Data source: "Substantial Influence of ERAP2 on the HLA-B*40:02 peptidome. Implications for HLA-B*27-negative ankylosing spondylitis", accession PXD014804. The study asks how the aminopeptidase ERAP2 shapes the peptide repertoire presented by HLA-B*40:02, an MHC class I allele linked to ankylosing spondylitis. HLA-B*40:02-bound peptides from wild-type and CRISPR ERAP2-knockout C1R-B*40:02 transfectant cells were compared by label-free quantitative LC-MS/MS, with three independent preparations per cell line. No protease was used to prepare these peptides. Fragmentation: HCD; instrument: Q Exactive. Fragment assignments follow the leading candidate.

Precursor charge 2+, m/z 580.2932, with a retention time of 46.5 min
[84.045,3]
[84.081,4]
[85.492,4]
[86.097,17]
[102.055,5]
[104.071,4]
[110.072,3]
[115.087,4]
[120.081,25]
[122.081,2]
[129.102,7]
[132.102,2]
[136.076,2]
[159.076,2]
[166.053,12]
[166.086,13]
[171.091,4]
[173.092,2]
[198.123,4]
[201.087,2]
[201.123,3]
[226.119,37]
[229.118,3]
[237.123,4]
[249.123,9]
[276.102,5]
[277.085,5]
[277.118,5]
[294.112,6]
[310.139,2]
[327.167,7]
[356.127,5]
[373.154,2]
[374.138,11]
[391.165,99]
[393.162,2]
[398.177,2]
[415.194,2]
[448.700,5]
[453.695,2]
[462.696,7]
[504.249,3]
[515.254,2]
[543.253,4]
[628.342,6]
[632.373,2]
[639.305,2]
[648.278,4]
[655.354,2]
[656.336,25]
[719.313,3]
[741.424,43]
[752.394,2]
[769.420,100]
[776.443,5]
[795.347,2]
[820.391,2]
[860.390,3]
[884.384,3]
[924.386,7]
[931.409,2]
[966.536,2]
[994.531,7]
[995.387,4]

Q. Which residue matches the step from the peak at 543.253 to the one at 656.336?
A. The gap equals 113.083 and corresponds to leucine or isoleucine (L/I), which has a residue mass of 113.084.

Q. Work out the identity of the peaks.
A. 166.053 (y1) | 294.112 (y2) | 391.165 (y3) | 504.249 (y4) | 415.194 (b3) | 543.253 (b4) | 656.336 (b5) | 769.420 (b6) | 994.531 (b8) | 276.102 (y2-18) | 277.085 (y2-17) | 327.167 (y3-64) | 373.154 (y3-18) | 374.138 (y3-17) | 639.305 (b5-17) | 752.394 (b6-17) | 515.254 (a4) | 628.342 (a5) | 741.424 (a6) | 966.536 (a8) | 198.123 (int(PQ-28)) | 226.119 (int(PQ)) | 84.045 (imm(E-18)) | 86.097 (imm(L/I)) | 102.055 (imm(E))

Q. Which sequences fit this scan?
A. REEQLIPQM(+15.99) [99%]

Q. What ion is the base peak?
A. For m/z 769.420, the assignment is b6: the first 6 residues (REEQLI), charge 1+.

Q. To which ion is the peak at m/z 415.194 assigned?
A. Ion: b3. m/z: 415.194. Corresponds to the first 3 residues (REE), charge 1+.